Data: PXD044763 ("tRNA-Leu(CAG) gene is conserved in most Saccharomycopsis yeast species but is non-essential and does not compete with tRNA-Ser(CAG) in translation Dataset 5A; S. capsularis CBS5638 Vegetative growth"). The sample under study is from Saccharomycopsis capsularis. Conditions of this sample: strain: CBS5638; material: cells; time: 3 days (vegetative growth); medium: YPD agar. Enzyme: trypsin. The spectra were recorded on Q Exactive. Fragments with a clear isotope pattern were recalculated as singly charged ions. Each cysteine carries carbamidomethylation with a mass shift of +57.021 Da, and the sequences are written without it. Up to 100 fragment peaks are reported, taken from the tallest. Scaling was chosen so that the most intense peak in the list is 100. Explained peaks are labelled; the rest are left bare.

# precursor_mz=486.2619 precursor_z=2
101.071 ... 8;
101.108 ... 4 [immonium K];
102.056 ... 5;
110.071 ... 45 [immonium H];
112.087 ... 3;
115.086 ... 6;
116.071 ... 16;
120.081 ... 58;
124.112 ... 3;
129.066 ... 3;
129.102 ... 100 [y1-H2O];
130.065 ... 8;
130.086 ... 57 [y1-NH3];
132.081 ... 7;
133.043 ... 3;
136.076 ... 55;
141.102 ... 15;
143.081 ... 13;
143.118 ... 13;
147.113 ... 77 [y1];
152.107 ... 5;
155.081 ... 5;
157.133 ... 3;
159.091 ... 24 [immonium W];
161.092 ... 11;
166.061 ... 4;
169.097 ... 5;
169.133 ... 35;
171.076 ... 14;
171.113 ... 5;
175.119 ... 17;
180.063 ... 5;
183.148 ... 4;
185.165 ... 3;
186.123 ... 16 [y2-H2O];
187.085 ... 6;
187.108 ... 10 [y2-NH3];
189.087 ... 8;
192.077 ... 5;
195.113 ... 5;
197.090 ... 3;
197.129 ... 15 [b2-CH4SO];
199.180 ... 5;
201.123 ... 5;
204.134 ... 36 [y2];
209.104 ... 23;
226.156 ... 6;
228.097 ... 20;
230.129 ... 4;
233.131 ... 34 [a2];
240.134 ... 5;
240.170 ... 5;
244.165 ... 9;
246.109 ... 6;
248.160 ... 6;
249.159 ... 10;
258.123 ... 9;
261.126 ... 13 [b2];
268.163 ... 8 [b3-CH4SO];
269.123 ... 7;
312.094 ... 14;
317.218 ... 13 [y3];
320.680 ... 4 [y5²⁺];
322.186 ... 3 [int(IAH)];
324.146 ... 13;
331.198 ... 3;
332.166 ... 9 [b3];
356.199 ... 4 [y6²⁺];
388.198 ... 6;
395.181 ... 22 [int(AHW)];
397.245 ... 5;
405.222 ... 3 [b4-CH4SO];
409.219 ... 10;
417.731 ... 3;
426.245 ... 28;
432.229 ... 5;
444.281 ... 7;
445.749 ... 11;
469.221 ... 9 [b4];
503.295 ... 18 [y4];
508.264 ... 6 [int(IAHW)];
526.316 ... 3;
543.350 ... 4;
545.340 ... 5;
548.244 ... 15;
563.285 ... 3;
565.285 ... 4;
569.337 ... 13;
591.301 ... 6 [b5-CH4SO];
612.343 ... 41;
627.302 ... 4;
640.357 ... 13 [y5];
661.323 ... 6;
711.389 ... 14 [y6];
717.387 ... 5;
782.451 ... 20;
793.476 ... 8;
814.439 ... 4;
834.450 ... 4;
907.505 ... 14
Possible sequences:
1) M[Oxidation]IAHWLGK: very strong
Monoisotopic mass: 970.5059 Da
Error: +3.5 ppm
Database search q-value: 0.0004
Protein match: Aminopeptidase (DASC09_049120, A0AAV5QRS4)
Measured neutral mass: 970.509 Da